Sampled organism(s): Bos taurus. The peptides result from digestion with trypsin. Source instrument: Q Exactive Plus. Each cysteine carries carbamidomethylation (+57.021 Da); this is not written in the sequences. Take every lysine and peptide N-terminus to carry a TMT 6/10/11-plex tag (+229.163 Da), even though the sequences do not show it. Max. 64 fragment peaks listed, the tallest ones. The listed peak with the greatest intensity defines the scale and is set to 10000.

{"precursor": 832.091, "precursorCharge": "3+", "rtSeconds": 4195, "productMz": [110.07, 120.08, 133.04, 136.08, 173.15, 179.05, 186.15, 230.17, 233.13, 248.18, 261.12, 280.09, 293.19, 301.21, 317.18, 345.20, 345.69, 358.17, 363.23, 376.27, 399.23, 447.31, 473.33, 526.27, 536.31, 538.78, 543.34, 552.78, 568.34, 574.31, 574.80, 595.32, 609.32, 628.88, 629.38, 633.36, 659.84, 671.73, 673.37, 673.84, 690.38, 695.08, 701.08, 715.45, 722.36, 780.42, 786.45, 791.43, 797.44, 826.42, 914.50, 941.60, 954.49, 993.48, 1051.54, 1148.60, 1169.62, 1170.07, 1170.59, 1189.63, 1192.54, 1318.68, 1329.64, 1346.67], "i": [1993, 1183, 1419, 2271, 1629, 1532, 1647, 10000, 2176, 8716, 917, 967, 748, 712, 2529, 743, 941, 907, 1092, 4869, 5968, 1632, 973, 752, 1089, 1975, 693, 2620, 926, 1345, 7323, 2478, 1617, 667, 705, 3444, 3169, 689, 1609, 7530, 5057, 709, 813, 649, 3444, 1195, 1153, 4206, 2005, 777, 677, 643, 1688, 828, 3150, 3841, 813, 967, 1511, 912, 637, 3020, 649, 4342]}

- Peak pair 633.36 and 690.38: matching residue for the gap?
  Difference 57.02, in line with glycine (G) (residue mass 57.02).

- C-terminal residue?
  Lysine, K.

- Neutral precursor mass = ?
  Multiplying (m/z − 1.00728) by 3 gives a neutral mass of 2493.251 Da.

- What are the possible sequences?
  AQRPDFCLEPPYTGPCK, 99%

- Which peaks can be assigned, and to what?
  y1	376.27
y3	633.36
y3^2+	317.18
y4	690.38
y4^2+	345.69
y5	791.43
y6	954.49
y7	1051.54
y7^2+	526.27
y8	1148.60
y8^2+	574.80
b1	301.21
b3^2+	293.19
b5	797.44
b5^2+	399.23
b7^2+	552.78
b8^2+	609.32
b9	1346.67
b9^2+	673.84
b10^2+	722.36
b3-NH3	568.34
b5-NH3	780.42
b9-NH3	1329.64
a9	1318.68
p-NH3^3+	826.42
internal-PY-CO	233.13
internal-PY	261.12
internal-PPY	358.17
imm. F	120.08
imm. C(cam)	133.04
imm. Y	136.08
intact tag	230.17

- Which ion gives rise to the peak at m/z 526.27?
  m/z 526.27 = y7^2+; the last 7 residues (PYTGPCK), charge 2+.

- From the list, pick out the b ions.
  b1, b3, b5, b7, b8, b9 and b10.

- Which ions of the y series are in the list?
  y1, y3, y4, y5, y6, y7 and y8.